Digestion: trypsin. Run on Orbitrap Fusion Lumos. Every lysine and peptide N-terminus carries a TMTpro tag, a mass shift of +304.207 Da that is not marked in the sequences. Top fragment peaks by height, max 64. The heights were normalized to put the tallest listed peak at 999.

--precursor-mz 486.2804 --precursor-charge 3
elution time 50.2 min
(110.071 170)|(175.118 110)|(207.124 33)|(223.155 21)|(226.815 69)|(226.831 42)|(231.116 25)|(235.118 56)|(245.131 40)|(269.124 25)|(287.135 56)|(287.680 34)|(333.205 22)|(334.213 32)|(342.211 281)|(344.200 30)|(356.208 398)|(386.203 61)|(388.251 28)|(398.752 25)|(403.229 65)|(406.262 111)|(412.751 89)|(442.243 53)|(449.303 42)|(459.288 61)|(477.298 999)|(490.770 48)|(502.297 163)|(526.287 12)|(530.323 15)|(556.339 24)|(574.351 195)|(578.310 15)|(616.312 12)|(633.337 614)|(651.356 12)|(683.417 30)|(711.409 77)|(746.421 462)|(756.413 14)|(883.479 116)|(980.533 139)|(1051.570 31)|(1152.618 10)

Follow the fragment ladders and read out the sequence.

Neutral mass 1455.819 Da (precursor m/z 486.2804, 3+).

With water plus a proton (19.018) as the starting point, the y ladder from the C-terminus reads:
y1 175.118: +156.100 = R
y3 403.229: +228.111 = possibly D + L/I, or E + V, or M + P
y4 502.297: +99.068 = V
y5 633.337: +131.040 = M
y6 746.421: +113.084 = L/I
y7 883.479: +137.058 = H
y8 980.533: +97.054 = P
y9 1051.570: +71.037 = A
From the final y ion to the whole peptide (MH+): 405.26 = T with the terminal +304.21

b series read N-terminus first; origin at a proton (1.007):
b1 406.262: +405.255 = T with the terminal +304.21
b2 477.298: +71.036 = A
b3 574.351: +97.053 = P
b4 711.409: +137.058 = H

Partial sequence: TAPHLMV<gap 228.111>R. L is written for L/I.

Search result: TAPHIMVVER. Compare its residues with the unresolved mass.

228.111: VE, 228.111 by calculation
Peptide mass: 1455.819 Da (calculated).

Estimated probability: 99%
Peak annotations: immonium H at 110.071, y1 at 175.118, internal PH-CO at 207.124, internal MV at 231.116, internal PH at 235.118, internal IM at 245.131, y2-NH3 at 287.135, internal IMV at 344.200, b4²⁺ at 356.208, y3-NH3 at 386.203, y3 at 403.229, b1 at 406.262, b5²⁺ at 412.751, y7²⁺ at 442.243, a2 at 449.303, b2-H2O at 459.288, b2 at 477.298, y8²⁺ at 490.770, y4 at 502.297, y9²⁺ at 526.287, b3-H2O at 556.339, b3 at 574.351, internal PHIMV at 578.310, y5-NH3 at 616.312, y5 at 633.337, a4 at 683.417, b4 at 711.409, y6 at 746.421, y7 at 883.479, y8 at 980.533, y9 at 1051.570